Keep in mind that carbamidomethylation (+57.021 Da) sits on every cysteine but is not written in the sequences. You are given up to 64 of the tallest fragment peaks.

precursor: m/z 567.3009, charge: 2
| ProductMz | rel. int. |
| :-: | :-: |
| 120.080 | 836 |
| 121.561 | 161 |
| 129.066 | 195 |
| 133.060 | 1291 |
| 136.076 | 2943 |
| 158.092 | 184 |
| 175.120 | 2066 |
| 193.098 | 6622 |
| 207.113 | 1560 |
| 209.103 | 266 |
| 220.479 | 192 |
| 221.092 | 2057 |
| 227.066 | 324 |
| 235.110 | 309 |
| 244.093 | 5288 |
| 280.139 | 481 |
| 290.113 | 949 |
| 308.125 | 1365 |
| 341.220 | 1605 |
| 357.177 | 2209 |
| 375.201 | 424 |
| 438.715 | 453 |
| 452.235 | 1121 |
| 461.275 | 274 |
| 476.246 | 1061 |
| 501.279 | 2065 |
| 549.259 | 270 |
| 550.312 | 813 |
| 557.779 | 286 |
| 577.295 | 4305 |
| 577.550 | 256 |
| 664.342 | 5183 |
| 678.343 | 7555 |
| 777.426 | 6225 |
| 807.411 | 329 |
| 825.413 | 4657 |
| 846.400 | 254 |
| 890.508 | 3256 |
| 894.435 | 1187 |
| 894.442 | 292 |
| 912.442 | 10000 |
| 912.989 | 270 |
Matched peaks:
  175.120 y1 +R
  501.279 y4 +PQT
  664.342 y5 +Y
  777.426 y6 +I
  890.508 y7 +I
  244.093 b2 +DQ
  357.177 b3 +I
  158.092 y1-NH3
  227.066 b2-NH3
  136.076 immonium Y
ID: DQIIYPQTR (prob. 0.99)
Mods: none
Calculated mass: 1132.5877 Da
Precursor mass error: -0.4 ppm
Bond coverage: 5 of 8

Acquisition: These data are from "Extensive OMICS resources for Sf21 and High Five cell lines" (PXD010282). Species in the dataset: Spodoptera frugiperda and Trichoplusia ni. The sample: strain: High Five; material: cells; extract: tryptic peptides, high pH reversed-phase prefractionated; method: MaxQuant Andromeda peak list, HCD FTMS. Protease for the digest: trypsin. The software merged each recognised isotope cluster into one peak at charge 1.